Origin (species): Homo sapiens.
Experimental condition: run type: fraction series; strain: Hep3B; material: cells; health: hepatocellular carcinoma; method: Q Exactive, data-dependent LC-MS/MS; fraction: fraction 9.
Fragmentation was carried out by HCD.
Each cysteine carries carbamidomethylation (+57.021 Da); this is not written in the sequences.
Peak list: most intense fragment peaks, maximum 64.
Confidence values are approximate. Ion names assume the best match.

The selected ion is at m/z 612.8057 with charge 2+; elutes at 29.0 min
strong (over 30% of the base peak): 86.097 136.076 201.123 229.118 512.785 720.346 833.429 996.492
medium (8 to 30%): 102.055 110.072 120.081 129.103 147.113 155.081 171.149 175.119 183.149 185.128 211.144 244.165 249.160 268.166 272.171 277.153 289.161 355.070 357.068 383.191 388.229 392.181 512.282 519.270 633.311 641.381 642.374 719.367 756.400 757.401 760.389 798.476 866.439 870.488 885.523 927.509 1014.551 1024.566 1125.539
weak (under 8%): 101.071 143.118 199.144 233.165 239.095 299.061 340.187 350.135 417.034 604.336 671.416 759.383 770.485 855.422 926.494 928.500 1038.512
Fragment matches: y_1 (175.119), y_3 (289.161), y_4 (388.229), y_5 (519.270), y_6 (633.311), y_7 (720.346), y_8 (833.429), y_9 (996.492), y_10 (1125.539), b_2 (229.118), b_3 (392.181), a_2 (201.123), int YL-CO (249.160), int YL (277.153), Imm-L/I (86.097), Imm-E (102.055), Imm-Y (136.076)
Sequences that fit:
1. VEYLSNMVGGR | 99%
Error: -0.0 ppm
Share of listed intensity explained: 52%
From protein: Bleomycin hydrolase (BLMH, Q13867)
Organism: Homo sapiens
Precursor neutral mass: 1223.597 Da
Order not fixed by the main ion series: none